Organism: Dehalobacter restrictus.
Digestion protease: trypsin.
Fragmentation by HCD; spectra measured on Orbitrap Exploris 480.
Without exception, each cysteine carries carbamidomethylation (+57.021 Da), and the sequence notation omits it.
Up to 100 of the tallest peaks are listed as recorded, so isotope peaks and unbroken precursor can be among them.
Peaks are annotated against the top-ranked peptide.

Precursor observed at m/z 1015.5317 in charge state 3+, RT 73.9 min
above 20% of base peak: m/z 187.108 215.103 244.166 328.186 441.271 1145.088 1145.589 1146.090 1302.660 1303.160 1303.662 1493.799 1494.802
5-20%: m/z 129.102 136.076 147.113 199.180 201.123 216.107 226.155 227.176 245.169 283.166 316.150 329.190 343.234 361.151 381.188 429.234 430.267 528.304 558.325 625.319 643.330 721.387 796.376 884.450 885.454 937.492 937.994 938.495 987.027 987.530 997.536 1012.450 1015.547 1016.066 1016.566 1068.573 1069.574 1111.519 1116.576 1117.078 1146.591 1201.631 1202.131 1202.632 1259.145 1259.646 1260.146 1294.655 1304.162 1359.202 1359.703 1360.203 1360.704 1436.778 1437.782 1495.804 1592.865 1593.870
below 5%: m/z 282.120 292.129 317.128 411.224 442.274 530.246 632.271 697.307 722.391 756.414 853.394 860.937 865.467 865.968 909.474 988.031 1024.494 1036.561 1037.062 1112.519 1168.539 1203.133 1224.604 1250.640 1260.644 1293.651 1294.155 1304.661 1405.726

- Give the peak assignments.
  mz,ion
147.113,y1
244.166,y2
343.234,y3
430.267,y4
558.325,y5
721.387,y6
884.450,y7
997.536,y8
1068.573,y9
1436.778,y13
1493.799,y14
1592.865,y15
865.467,y16++
937.492,y18++
987.027,y19++
1036.561,y20++
1116.576,y21++
1145.088,y22++
1201.631,y23++
1259.145,y24++
1302.660,y25++
1359.202,y26++
215.103,b2
328.186,b3
441.271,b4
528.304,b5
643.330,b6
756.414,b7
129.102,y1-H2O
226.155,y2-H2O
1250.640,y24-NH3++
1293.651,y25-H2O++
625.319,b6-H2O
187.108,a2
199.180,int. II-CO
201.123,int. IS
227.176,int. II
282.120,int. GSH
292.129,int. YQ
316.150,int. ISD
317.128,int. GCV
381.188,int. VGSH
429.234,int. IISD
136.076,imm Y
216.107,b2 isotope
245.169,y2 isotope
329.190,b3 isotope
442.274,b4 isotope
722.391,y6 isotope
865.968,y16++ isotope
885.454,y7 isotope
937.994,y18++ isotope
938.495,y18++ 2nd isotope
987.530,y19++ isotope
988.031,y19++ 2nd isotope
1037.062,y20++ isotope
1069.574,y9 isotope
1117.078,y21++ isotope
1145.589,y22++ isotope
1146.090,y22++ 2nd isotope
1146.591,y22++ 3rd isotope
1202.131,y23++ isotope
1202.632,y23++ 2nd isotope
1203.133,y23++ 3rd isotope
1259.646,y24++ isotope
1260.146,y24++ 2nd isotope
1260.644,y24++ 3rd isotope
1294.155,y25-H2O++ isotope
1294.655,y25-H2O++ 2nd isotope
1303.160,y25++ isotope
1303.662,y25++ 2nd isotope
1304.162,y25++ 3rd isotope
1359.703,y26++ isotope
1360.203,y26++ 2nd isotope
1360.704,y26++ 3rd isotope
1437.782,y13 isotope
1494.802,y14 isotope
1495.804,y14 2nd isotope
1593.870,y15 isotope

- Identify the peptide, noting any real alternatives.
  DVIISDIGCVVGSHVGPGTLALYYQSVPK
Probability: 99%

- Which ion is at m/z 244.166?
  m/z 244.166 represents y2, namely the last 2 residues (PK), charge 1+.

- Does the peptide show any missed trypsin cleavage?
  No missed cleavages.

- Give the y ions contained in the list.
  y1, y2, y3, y4, y5, y6, y7, y8, y9, y13, y14, y15, y16, y18, y19, y20, y21, y22, y23, y24, y25 and y26.

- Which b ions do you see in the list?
  b2, b3, b4, b5, b6 and b7.